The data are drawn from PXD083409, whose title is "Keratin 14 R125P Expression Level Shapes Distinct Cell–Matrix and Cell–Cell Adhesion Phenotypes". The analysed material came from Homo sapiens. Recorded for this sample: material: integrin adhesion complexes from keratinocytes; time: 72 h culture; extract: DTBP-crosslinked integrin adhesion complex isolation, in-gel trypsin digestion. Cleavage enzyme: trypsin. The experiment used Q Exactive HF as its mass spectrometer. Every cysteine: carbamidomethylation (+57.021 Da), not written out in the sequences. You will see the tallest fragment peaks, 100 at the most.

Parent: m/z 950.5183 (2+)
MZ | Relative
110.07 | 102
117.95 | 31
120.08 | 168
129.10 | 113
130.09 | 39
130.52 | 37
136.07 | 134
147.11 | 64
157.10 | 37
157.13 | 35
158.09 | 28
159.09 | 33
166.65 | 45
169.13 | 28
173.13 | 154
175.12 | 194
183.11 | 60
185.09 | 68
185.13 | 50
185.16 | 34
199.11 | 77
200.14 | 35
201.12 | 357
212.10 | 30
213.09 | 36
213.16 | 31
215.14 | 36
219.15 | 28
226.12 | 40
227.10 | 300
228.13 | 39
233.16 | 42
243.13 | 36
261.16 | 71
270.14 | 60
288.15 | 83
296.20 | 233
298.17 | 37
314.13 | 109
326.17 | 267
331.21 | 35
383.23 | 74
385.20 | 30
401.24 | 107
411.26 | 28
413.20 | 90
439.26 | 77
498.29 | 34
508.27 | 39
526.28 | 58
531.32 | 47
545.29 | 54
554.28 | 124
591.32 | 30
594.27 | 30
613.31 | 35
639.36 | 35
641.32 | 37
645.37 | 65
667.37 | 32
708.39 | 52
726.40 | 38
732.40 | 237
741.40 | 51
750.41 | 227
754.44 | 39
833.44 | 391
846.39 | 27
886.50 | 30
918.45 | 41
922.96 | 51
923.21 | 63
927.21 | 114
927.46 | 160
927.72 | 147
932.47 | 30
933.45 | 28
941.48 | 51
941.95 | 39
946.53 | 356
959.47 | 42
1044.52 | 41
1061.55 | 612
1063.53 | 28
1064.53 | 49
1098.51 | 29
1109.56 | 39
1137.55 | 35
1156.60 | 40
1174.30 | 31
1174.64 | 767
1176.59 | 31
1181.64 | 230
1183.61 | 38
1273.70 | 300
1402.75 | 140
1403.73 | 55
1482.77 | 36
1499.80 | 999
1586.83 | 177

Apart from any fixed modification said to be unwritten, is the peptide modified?
Yes, the peptide bears formylation on K16.

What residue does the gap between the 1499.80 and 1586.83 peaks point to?
Observed 87.03, residue mass 87.03, matched to serine (S).

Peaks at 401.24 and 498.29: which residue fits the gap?
The gap equals 97.05 and corresponds to proline (P), which has a residue mass of 97.05.

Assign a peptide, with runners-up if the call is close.
* LSLSPEVLDLTSNSLK[Formyl]R, probability 90%

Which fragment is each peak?
175.12 is y1; 331.21 is y2; 531.32 is y4; 645.37 is y5; 732.40 is y6; 833.44 is y7; 946.53 is y8; 1061.55 is y9; 1174.64 is y10; 1273.70 is y11; 1402.75 is y12; 1499.80 is y13; 750.41 is y13(2+); 1586.83 is y14; 201.12 is b2; 401.24 is b4; 498.29 is b5; 726.40 is b7; 158.09 is y1-17; 1044.52 is y9-17; 1482.77 is y13-17; 741.40 is y13-18(2+); 183.11 is b2-18; 296.20 is b3-18; 383.23 is b4-18; 708.39 is b7-18; 173.13 is a2; 157.10 is int(SP-28); 185.09 is int(SP); 185.16 is int(VL-28); 199.11 is int(PE-28); 213.16 is int(VL); 215.14 is int(LT); 227.10 is int(PE); 270.14 is int(SLS-18); 288.15 is int(SLS); 298.17 is int(LSP); 314.13 is int(SPE); 326.17 is int(PEV); 385.20 is int(SLSP); 413.20 is int(SPEV); 439.26 is int(PEVL); 554.28 is int(PEVLD); 667.37 is int(PEVLDL)

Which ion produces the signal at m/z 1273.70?
Peak at m/z 1273.70, assigned y11: the last 11 residues (VLDLTSNSLKR), charge 1+.